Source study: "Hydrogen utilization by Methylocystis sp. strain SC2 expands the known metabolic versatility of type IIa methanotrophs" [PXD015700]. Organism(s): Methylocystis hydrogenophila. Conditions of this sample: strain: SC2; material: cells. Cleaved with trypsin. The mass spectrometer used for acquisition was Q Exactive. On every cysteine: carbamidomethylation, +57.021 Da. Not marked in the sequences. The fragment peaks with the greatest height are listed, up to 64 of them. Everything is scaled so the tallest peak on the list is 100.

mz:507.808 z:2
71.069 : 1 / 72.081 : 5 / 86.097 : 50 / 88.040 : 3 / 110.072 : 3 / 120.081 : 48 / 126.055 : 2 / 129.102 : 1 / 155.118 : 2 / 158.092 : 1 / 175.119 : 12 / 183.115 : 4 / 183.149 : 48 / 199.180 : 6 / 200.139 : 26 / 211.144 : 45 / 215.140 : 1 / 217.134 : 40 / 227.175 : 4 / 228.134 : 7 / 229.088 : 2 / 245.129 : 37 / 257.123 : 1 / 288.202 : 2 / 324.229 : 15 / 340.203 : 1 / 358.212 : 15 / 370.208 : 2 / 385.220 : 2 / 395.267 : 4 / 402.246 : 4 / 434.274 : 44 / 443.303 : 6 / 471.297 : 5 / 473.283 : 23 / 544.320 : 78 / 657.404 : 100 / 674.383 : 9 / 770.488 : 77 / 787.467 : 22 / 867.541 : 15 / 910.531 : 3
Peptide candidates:
1. FPLLAANLR | 99%
Modified residues: none; Formula: C48H79N13O11; Calculated monoisotopic mass: 1013.6022 Da; Matched intensity: 92%; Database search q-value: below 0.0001; Order not fixed by the main ion series: none
Fragment matches:
  86.097 immonium L/I
  120.081 immonium F
  158.092 y1-NH3
  175.119 y1
  183.149 int. PL-CO
  199.180 int. LL-CO
  200.139 int. NL-CO
  211.144 int. PL
  217.134 a2
  227.175 int. LL
  228.134 int. NL
  245.129 b2
  257.123 int. AAN
  288.202 y2
  324.229 int. PLL
  340.203 b3-H2O
  358.212 b3
  370.208 int. LAAN
  385.220 y3-NH3
  395.267 int. PLLA
  402.246 y3
  434.274 y8^2+
  443.303 a4
  471.297 b4
  473.283 y4
  544.320 y5
  657.404 y6
  770.488 y7
  867.541 y8